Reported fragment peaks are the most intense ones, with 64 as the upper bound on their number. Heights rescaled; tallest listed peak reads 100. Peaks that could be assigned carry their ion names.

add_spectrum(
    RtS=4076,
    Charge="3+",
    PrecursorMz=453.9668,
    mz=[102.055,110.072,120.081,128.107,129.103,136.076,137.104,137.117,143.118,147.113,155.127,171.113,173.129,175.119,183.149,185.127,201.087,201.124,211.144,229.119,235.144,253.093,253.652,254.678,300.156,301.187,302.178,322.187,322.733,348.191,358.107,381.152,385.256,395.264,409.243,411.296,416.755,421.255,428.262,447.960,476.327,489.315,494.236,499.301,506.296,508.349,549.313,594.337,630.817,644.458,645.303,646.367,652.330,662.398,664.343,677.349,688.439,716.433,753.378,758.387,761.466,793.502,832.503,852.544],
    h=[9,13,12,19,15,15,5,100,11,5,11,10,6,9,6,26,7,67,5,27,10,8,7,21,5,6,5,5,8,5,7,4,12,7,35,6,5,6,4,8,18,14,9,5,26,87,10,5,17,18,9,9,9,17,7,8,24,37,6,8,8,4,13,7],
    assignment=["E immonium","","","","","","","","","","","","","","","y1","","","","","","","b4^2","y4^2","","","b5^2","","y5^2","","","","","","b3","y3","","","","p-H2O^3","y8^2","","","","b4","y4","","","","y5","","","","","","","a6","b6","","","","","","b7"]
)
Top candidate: R(+10)LEPPIK(+8)PLLR(+10), 0.99
Modified residues: a heavy SILAC label on R1, a heavy SILAC label on K7 and a heavy SILAC label on R11
Precursor error: +2.2 ppm
Intensity explained: 37%
Observed mass: 1358.879 Da
Order not fixed by the main ion series: R1-E3

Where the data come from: Taxon: Drosophila melanogaster. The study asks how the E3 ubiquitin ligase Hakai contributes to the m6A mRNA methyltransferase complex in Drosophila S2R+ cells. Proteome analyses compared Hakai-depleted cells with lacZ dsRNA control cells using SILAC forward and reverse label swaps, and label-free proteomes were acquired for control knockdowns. Sample conditions: strain: S2R+; material: cells; silac mix: Hakai knockdown (heavy) vs lacZ control knockdown (light), forward. The enzyme used for digestion was trypsin. How were the spectra acquired? On Q Exactive Plus, using HCD.